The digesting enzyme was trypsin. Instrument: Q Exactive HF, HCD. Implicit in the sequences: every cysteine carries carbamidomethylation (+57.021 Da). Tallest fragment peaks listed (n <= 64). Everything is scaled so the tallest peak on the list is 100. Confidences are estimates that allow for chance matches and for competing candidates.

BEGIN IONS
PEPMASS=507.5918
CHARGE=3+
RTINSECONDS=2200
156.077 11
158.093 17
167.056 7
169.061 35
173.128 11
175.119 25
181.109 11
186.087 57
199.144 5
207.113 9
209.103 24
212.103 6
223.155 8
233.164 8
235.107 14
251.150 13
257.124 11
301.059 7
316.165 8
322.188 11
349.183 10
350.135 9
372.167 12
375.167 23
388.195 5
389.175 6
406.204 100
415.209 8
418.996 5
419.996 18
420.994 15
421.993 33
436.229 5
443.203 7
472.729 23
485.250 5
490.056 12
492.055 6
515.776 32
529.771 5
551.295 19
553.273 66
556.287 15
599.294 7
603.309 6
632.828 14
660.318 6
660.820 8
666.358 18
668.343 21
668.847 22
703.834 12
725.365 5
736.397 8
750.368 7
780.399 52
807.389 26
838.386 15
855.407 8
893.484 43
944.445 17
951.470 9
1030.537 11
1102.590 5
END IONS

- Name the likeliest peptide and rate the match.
  ANAYAHLNLFGSSR (prob. 99%)

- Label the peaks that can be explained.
  y1 175.119, y3 349.183, y4 406.204, y5 553.273, y6 666.358, y7 780.399, y8 893.484, y9 1030.537, y9²⁺ 515.776, y10²⁺ 551.295, y11²⁺ 632.828, y12²⁺ 668.343, y13²⁺ 725.365, b2 186.087, b3 257.124, b8 855.407, y4-H2O 388.195, y4-NH3 389.175, b2-NH3 169.061, b8-NH3 838.386, b9-NH3 951.470, a2 158.093, int AH-CO 181.109, int AY-CO 207.113, int AH 209.103, int HL-CO 223.155, int AY 235.107, int HL 251.150, int AHL 322.188, int YAH 372.167, int AHLN 436.229, int AYAH 443.203, int YAHL 485.250, y12²⁺+i 668.847

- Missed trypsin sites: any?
  Zero missed sites.

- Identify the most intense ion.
  That peak, m/z 406.204, is y4: the last 4 residues (GSSR), charge 1+.

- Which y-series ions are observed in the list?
  y1, y3, y4, y5, y6, y7, y8, y9, y10, y11, y12 and y13.